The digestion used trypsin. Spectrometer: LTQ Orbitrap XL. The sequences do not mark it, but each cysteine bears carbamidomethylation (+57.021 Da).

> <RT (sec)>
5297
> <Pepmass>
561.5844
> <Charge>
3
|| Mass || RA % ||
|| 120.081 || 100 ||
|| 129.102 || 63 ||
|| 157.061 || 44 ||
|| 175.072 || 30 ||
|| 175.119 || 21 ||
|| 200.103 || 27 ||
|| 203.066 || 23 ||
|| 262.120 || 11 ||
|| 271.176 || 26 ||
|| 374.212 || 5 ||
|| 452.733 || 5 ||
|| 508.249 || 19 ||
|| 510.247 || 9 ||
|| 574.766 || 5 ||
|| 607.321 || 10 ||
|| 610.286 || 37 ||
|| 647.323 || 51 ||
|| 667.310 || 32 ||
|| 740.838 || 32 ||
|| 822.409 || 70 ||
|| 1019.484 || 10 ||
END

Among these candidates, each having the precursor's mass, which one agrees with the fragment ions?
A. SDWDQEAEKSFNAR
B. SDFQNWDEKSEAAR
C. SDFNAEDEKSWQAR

Chosen: C (SDFNAEDEKSWQAR).

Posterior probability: 0.99
Interpreted peaks: 120.081 = imm. F | 175.072 = a2 | 175.119 = y1 | 200.103 = int(QA) | 203.066 = b2 | 262.120 = int(FN) | 374.212 = y3 | 452.733 = y7^2 | 510.247 = y8^2 | 574.766 = y9^2 | 610.286 = y10^2 | 647.323 = y5 | 667.310 = y11^2 | 740.838 = y12^2 | 1019.484 = y8